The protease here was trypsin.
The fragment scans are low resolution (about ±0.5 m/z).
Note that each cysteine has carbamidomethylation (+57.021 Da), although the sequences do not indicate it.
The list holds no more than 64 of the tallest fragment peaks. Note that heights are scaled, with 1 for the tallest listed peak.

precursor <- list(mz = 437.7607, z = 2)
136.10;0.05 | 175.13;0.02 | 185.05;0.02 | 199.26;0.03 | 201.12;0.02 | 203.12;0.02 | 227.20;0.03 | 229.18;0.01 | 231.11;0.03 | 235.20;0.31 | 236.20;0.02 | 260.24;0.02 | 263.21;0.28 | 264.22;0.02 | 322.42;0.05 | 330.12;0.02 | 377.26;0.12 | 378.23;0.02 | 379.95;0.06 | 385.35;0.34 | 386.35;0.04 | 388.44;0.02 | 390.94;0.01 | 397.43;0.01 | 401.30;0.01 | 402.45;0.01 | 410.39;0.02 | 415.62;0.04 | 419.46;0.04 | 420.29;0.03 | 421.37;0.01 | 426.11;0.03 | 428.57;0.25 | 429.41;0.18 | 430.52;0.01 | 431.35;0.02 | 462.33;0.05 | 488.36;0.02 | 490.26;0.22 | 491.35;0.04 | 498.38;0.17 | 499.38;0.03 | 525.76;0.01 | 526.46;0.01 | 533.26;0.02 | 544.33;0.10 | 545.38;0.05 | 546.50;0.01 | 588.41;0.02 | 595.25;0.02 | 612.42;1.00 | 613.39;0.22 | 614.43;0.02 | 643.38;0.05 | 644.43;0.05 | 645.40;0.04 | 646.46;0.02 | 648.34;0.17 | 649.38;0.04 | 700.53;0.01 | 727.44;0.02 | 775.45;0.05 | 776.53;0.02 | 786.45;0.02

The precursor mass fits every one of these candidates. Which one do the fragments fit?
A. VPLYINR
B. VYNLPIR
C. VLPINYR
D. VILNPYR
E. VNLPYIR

Final answer: B, VYNLPIR.

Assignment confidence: confident
Ions assigned: Imm-Y at 136.10; a2 at 235.20; b2 at 263.21; b3 at 377.26; b3 M+1 at 378.23; y3 at 385.35; y3 M+1 at 386.35; prec-H2O 2+ at 428.57; a4 at 462.33; b4 at 490.26; b4 M+1 at 491.35; y4 at 498.38; y4 M+1 at 499.38; y5 at 612.42; y5 M+1 at 613.39; y6 at 775.45; y6 M+1 at 776.53